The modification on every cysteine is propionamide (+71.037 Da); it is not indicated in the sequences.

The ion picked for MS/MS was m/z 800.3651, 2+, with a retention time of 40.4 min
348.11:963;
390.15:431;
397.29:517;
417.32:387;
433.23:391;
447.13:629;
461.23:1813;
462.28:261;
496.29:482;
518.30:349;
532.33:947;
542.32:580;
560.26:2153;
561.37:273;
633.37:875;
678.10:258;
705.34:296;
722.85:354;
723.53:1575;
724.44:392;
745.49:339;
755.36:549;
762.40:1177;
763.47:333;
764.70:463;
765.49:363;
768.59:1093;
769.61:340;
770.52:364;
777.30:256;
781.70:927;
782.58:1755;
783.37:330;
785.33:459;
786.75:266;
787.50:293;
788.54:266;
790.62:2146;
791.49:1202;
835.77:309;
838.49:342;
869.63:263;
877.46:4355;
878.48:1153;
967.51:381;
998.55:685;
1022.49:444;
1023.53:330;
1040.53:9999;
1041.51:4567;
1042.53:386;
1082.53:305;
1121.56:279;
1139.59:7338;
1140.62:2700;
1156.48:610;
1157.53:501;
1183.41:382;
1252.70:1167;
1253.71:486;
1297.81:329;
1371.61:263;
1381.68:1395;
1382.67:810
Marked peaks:
1040.53  y8
1139.59  y9
1041.51  y8 iso1
877.46  y7
1140.62  y9 iso1
560.26  b5
461.23  b4
723.53  b6
1381.68  y11
762.40  y6
1252.70  y10
878.48  y7 iso1
348.11  b3
532.33  a5
633.37  y5
1382.67  y11 iso1
542.32  b5-H2O
1253.71  y10 iso1
1022.49  y8-H2O
724.44  b6 iso1
433.23  a4
417.32  y3
1183.41  b10
967.51  b8
518.30  y4
838.49  b7
763.47  y6 iso1
1082.53  b9
705.34  b6-H2O
1121.56  y9-H2O
561.37  b5 iso1
462.28  b4 iso1
Candidate: AM(ox)EIVYDEDTLER (0.99)
Modified residues: oxidation on M2
Formula: C67H106N16O27S
Theoretical neutral mass: 1598.7134 Da
Mass error: +1.4 ppm
Explained intensity: 73%
Bonds covered: 9 of 12
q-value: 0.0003
Order taken from the database: A1-M2, L11-R13

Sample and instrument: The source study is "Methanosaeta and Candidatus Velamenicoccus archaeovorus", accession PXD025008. Sample details: run type: fraction series; organism: Methanosaeta and Candidatus Velamenicoccus archaeovorus (enrichment culture); material: cells; medium: methanogenic medium with limonene as carbon source; fraction: gel slice 02. enzyme=trypsin. The measurements used LTQ Orbitrap Velos as the mass spectrometer and CID for fragmentation. The fragment scans are low resolution (about ±0.5 m/z).